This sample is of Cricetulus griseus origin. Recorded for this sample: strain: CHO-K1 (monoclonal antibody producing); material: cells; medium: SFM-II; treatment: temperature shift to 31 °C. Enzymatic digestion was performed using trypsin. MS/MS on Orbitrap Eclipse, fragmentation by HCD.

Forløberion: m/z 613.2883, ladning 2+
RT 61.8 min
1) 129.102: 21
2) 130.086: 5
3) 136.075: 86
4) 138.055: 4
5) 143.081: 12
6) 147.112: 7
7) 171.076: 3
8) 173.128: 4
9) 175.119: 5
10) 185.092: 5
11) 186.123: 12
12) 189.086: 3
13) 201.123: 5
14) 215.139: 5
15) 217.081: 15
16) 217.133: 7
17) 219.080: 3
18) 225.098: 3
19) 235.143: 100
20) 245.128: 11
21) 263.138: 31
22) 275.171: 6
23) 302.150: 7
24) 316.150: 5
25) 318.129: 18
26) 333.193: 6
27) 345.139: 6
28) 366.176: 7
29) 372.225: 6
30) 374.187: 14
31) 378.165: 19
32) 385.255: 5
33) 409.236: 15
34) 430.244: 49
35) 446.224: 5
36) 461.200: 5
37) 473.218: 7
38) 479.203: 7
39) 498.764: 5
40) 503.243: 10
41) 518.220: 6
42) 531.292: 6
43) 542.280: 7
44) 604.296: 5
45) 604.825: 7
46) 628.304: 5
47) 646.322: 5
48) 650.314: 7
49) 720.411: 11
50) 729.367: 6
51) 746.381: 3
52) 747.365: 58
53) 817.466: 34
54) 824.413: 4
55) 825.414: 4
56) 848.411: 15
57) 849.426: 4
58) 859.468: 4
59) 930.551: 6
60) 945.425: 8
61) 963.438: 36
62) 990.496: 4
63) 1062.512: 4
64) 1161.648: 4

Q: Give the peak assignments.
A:
y3	318.129
y4	446.224
y5	503.243
y6	650.314
y7	747.365
y7 2+	374.187
y8	848.411
y9	963.438
y10	1062.512
b2	263.138
b3	378.165
y9-H2O	945.425
y9-H2O 2+	473.218
b2-H2O	245.128
b4-H2O	461.200
a2	235.143
int PS	185.092
int GK	186.123
int DT-CO	189.086
int DT	217.081
int PFG	302.150
int VDT	316.150
int FGK	333.193
int PFGK	430.244
Imm-Y	136.075

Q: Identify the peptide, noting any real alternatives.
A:
1. YVDTPFGKPSD (very strong)

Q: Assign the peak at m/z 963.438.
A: The peak at m/z 963.438 comes from y9, that is, the last 9 residues (DTPFGKPSD), charge 1+.

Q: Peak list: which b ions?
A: b2 and b3.